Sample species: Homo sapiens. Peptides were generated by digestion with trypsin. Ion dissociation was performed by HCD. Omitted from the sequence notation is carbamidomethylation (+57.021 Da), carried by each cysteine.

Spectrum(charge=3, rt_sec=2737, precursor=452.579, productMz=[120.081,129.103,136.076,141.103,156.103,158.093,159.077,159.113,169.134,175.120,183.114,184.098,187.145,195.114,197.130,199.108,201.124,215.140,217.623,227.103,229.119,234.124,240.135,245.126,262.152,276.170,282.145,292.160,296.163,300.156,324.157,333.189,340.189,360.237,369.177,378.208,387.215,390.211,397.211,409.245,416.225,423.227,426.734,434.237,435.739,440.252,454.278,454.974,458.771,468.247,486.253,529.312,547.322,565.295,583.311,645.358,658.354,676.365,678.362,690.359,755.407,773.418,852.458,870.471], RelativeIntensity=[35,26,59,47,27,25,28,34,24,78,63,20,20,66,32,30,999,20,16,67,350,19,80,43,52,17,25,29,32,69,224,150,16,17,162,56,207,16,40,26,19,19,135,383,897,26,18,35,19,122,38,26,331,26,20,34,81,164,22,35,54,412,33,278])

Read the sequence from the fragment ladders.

The precursor, m/z 452.579 with charge state 3+, has neutral mass 1354.715 Da.

Series: y; read from: C-terminus; start: water plus a proton (19.018):
y1 175.120: +156.102 = R
y2 262.152: +87.032 = S
y3 333.189: +71.037 = A
y4 434.237: +101.048 = T
y5 547.322: +113.085 = L/I
y6 676.365: +129.043 = E
y7 773.418: +97.053 = P
y8 870.471: +97.053 = P
From: last y ion; to: whole peptide (MH+); difference: 485.25 = residues not identified by this step

b series, reading in from the N-terminus, initial value a proton (1.007):
b2 229.119: +228.112 = a mass that would fit D + L/I, or E + V, or M + P
b3 300.156: +71.037 = A
b 486.253: +186.097 = a mass that would fit W, or S + V
b 583.311: +97.058 = P

Result: [228.112 Da]A[186.097 Da]PPELTASR, incomplete where a mass is shown. Read L as L or I.

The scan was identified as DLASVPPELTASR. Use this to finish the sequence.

The gap of 228.112 is DL, calculated 228.111.
The gap of 186.097 is SV, calculated 186.100.
Whole peptide: calculated 1354.709 Da, measured 1354.715.

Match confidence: secure
Assignments:
158.093 y1-17
159.077 int. AS
169.134 int. VP-28
175.120 y1
187.145 int. LT-28
195.114 int. PP
197.130 int. VP
199.108 int. PE-28
201.124 a2
215.140 int. LT
217.623 y4(2+)
227.103 int. PE
229.119 b2
245.126 y2-17
262.152 y2
282.145 b3-18
300.156 b3
324.157 int. PPE
333.189 y3
340.189 int. PEL
369.177 b4-18
378.208 y7-18(2+)
387.215 y7(2+)
416.225 y4-18
423.227 int. VPPE
426.734 y8-18(2+)
434.237 y4
435.739 y8(2+)
468.247 b5-18
486.253 b5
529.312 y5-18
547.322 y5
565.295 b6-18
583.311 b6
658.354 y6-18
676.365 y6
678.362 prec(2+)
755.407 y7-18
773.418 y7
852.458 y8-18
870.471 y8